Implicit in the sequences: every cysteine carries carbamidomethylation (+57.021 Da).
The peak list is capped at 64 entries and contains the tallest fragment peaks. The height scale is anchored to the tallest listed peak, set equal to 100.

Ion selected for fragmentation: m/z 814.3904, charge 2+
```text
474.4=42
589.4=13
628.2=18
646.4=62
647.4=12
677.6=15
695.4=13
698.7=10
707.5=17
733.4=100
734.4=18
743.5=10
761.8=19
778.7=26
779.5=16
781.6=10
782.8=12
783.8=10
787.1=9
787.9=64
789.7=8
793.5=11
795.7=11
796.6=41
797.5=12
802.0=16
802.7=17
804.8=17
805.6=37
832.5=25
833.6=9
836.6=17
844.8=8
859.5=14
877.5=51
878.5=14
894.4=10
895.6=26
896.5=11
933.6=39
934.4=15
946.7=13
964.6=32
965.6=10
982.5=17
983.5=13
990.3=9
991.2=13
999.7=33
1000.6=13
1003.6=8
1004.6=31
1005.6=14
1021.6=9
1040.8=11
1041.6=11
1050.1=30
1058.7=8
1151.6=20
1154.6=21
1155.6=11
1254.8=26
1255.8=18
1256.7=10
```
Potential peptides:
1) TLMMFATVSGDPTEK | almost certain
PTMs: none; Explained intensity: 52%; Cleavages seen: 9 of 14; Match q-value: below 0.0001; Residues whose order the peaks leave open: T1-L2, P12-K15
Assigned peaks: 474.4 -> y4; 589.4 -> y5; 646.4 -> y6; 647.4 -> y6+i; 695.4 -> b6; 707.5 -> y13^2; 733.4 -> y7; 734.4 -> y7+i; 805.6 -> prec-H2O^2; 832.5 -> y8; 833.6 -> y8+i; 877.5 -> b8-H2O; 878.5 -> b8-H2O+i; 895.6 -> b8; 896.5 -> b8+i; 933.6 -> y9; 934.4 -> y9+i; 964.6 -> b9-H2O; 965.6 -> b9-H2O+i; 982.5 -> b9; 1004.6 -> y10; 1005.6 -> y10+i; 1021.6 -> b10-H2O; 1151.6 -> y11; 1154.6 -> b11; 1155.6 -> b11+i

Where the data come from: Organism: Magallana gigas. The sample: material: gill mitochondria; extract: phosphoprotein-enriched mitochondrial proteins. Enzyme: trypsin. Fragment m/z values are accurate only to about 0.5.